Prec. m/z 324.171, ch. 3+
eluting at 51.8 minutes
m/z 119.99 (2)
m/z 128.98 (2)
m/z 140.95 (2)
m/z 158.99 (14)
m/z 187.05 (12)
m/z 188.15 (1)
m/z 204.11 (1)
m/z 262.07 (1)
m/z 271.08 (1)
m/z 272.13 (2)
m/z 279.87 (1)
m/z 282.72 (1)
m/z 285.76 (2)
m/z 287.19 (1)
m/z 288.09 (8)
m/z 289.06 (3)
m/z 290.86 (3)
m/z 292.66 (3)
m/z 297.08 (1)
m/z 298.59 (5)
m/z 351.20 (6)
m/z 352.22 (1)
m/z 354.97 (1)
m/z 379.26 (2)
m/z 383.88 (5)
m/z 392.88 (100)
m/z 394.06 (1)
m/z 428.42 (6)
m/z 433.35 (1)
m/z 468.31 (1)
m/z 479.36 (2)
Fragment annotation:
119.99 → imm F
158.99 → a2
290.86 → y5^2+
351.20 → y3
352.22 → y3 isotope
392.88 → y7^2+
428.42 → y8^2+
Possible sequences:
1. DAFGTKFGK: 99%
Elemental formula: C45H67N11O13
Monoisotopic mass: 969.4920 Da
Protein: ATPase get3 (get3, Q9P7F8)
Observed mass: 969.491 Da

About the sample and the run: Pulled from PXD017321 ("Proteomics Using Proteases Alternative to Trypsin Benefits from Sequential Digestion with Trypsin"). The biological material was derived from Schizosaccharomyces pombe OY26. Experimental condition: strain: oy26; material: whole cell lysate; extract: in-gel digest with AspN. Digested with Asp-N. MS instrument: LTQ Orbitrap Elite | fragmentation: CID. Fragment m/z values are accurate only to about 0.5.